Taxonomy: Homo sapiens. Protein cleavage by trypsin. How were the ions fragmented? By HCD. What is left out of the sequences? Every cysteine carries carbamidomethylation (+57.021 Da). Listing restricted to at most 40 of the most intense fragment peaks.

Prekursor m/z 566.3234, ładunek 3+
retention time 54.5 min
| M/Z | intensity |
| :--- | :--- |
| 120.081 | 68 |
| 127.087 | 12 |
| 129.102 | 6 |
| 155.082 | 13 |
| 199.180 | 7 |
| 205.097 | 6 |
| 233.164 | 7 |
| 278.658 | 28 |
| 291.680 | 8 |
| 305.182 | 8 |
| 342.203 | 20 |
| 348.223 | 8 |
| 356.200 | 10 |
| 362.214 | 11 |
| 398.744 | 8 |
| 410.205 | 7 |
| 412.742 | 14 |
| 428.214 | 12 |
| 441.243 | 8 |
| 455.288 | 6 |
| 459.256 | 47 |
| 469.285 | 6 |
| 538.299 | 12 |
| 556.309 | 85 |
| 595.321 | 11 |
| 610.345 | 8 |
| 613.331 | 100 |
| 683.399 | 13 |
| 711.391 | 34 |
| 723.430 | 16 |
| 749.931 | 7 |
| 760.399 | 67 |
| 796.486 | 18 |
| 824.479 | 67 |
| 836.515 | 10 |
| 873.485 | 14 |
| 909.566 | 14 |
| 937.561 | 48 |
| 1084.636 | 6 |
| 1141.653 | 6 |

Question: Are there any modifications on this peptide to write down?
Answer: No modifications to list.

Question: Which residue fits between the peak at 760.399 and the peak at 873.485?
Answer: The spacing comes out at 113.086. That corresponds to leucine or isoleucine (L/I), residue mass 113.084.

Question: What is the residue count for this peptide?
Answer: Residue count: 16.

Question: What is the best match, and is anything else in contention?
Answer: TPWRGILLFGPPGTGK
Certainty: 0.99

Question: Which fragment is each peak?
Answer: y(3) at 305.182 | y(5) at 459.256 | y(6) at 556.309 | y(6)++ at 278.658 | y(7) at 613.331 | y(8) at 760.399 | y(9) at 873.485 | y(14)++ at 749.931 | b(6) at 711.391 | b(6)++ at 356.200 | b(7) at 824.479 | b(7)++ at 412.742 | b(8) at 937.561 | b(8)++ at 469.285 | b(9) at 1084.636 | b(10) at 1141.653 | y(1)-H2O at 129.102 | y(5)-H2O at 441.243 | y(6)-H2O at 538.299 | y(7)-H2O at 595.321 | a(6) at 683.399 | a(7) at 796.486 | a(8) at 909.566 | int GP-CO at 127.087 | int GP at 155.082 | int FG at 205.097 | int PPGTG at 410.205 | int PWRGI at 610.345 | int PWRGIL at 723.430 | imm F at 120.081